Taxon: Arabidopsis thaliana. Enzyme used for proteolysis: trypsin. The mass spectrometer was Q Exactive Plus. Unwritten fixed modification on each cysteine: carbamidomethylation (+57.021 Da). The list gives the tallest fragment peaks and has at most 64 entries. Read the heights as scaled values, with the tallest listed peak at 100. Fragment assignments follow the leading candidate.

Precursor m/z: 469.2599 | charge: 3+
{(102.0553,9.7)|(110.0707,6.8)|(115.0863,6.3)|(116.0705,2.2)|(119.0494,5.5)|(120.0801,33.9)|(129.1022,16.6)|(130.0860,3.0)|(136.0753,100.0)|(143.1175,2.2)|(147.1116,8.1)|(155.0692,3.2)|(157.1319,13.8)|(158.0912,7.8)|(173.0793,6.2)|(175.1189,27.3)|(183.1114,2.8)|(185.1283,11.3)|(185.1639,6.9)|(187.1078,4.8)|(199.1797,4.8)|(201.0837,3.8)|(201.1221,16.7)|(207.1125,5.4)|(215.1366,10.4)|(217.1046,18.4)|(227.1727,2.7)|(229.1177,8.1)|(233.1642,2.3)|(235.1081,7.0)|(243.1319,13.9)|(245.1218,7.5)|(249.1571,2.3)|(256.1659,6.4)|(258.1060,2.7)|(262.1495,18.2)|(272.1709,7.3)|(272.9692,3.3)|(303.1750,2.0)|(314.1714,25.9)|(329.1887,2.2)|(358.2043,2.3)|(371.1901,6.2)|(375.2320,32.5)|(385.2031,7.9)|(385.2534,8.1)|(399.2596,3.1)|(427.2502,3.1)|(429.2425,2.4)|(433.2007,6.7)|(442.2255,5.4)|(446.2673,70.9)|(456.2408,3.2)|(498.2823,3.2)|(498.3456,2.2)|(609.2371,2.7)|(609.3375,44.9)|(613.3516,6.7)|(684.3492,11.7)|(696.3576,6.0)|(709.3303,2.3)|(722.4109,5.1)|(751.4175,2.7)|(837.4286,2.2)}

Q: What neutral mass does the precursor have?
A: Neutral mass: 1404.758 Da; formula: (m/z − 1.00728) × 3.

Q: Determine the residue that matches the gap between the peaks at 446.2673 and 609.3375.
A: Here the gap is 163.0702, a match for tyrosine (Y) with its residue mass of 163.0633.

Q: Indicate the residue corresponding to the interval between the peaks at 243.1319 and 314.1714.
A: Taking the difference yields 71.0395, in agreement with alanine (A), residue mass 71.0371.

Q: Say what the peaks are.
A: 175.1189 y1 +R | 262.1495 y2 +S | 375.2320 y3 +L | 446.2673 y4 +A | 609.3375 y5 +Y | 722.4109 y6 +L | 837.4286 y7 +D | 243.1319 b2 +LE | 314.1714 b3 +A | 427.2502 b4 +L | 498.2823 b5 +A | 684.3492 b7 +AD | 158.0912 y1-NH3 | 245.1218 y2-NH3 | 358.2043 y3-NH3 | 429.2425 y4-NH3 | 215.1366 a2 | 399.2596 a4 | 157.1319 internal AL-CO | 183.1114 internal LS-H2O | 185.1283 internal AL | 201.0837 internal EA | 201.1221 internal LS | 207.1125 internal YA-CO | 229.1177 internal DL | 235.1081 internal YA | 256.1659 internal ALA | 258.1060 internal AAD | 371.1901 internal LAAD | 385.2031 internal EALA | 102.0553 immonium E | 136.0753 immonium Y

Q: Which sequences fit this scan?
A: LEALAADLYALSR
P(correct): 0.99

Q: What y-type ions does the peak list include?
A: y1, y2, y3, y4, y5, y6 and y7.

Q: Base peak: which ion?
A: At m/z 136.0753 the ion is immonium Y, which denotes the immonium ion of tyrosine.

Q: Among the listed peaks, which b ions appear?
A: b2, b3, b4, b5 and b7.